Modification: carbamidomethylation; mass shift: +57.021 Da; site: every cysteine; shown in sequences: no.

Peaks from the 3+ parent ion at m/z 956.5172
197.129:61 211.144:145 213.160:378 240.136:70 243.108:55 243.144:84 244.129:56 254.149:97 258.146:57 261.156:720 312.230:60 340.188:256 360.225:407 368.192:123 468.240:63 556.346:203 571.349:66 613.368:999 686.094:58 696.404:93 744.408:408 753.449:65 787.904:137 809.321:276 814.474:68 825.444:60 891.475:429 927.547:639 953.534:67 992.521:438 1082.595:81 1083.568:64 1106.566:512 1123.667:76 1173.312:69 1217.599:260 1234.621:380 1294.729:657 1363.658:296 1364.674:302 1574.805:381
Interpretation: LVEKTKDLPVGNPLEQNTFMGPVVNK
Assignment confidence: 99%
PTMs: none
Theoretical neutral mass: 2866.5263 Da
Precursor error: +1.2 ppm
Share of listed intensity explained: 83%
Protein: L-glutamate gamma-semialdehyde dehydrogenase (rocA, A0A060HLX1)
Residues: 339-364
Protein's organism: Nitrososphaera viennensis
Measured neutral mass: 2866.530 Da
Residues whose order the peaks leave open: L1-V2, E3-T5, K6-D7, P9-V10, G11-N12, P22-V23, N25-K26
Peak identities: {"int. PV": 197.129, "int. LP": 211.144, "b2": 213.160, "int. EK-H2O": 240.136, "int. QN": 243.108, "y2-H2O": 243.144, "y2-NH3": 244.129, "int. PVG": 254.149, "int. EK": 258.146, "y2": 261.156, "int. PLE": 340.188, "y3": 360.225, "int. PVGN": 368.192, "y5": 556.346, "b5": 571.349, "y6": 613.368, "b13^2": 696.404, "y7": 744.408, "b7": 814.474, "y8": 891.475, "b8": 927.547, "y9": 992.521, "y10": 1106.566, "b10": 1123.667, "y11-NH3": 1217.599, "y11": 1234.621, "b12": 1294.729, "y12": 1363.658}

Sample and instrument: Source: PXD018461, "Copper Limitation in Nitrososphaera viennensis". Sample source (organism): Nitrososphaera viennensis EN76. Experimental condition: strain: EN76; material: cells; treatment: copper limitation (TETA chelator); time: 13 days; extract: TRIzol protein extract. Peptides were produced with trypsin as the protease. Measured on Q Exactive Plus. Note that fragments of known charge are reported as if singly charged.